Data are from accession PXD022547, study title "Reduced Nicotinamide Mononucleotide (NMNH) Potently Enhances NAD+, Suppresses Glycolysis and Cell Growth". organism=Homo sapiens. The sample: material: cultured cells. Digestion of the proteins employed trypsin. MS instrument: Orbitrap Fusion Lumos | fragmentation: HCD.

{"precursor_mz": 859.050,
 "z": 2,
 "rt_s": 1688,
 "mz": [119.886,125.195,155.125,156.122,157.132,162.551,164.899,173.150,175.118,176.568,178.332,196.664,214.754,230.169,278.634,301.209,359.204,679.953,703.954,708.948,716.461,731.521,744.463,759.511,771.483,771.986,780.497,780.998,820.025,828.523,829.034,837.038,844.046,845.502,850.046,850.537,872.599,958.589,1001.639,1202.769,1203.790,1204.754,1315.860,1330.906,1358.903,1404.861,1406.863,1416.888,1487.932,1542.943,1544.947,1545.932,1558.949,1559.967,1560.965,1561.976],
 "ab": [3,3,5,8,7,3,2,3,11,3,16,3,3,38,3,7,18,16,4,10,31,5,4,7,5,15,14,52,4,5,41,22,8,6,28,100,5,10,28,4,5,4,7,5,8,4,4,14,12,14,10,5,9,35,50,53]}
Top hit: [TMT6plex]-ATK[TMT6plex]LEK[TMT6plex]PSR 0.99
Modified residues: a TMT 6/10/11-plex tag on the N-terminus, a TMT 6/10/11-plex tag on K3 and a TMT 6/10/11-plex tag on K6
Molecular formula: C68[13C]12H140N17[15N]3O20
Explained intensity: 46%
Bonds covered: 7 of 8
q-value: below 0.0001
Protein match: Nitric oxide synthase-interacting protein (NOSIP, Q9Y314)
Protein's organism: Homo sapiens
Interpreted peaks: p-NH3++ 850.537, intact tag 230.169, y4 716.461, b5 1001.639, p-H2O++ 850.046, y3 359.204, b6++ 679.953, b8++ 771.986, y8 1416.888, y1 175.118, y8++ 708.948, y6 958.589, b6 1358.903, b3 759.511, b1 301.209, y7 1315.860, y5 845.502, a6 1330.906, b4 872.599, a3 731.521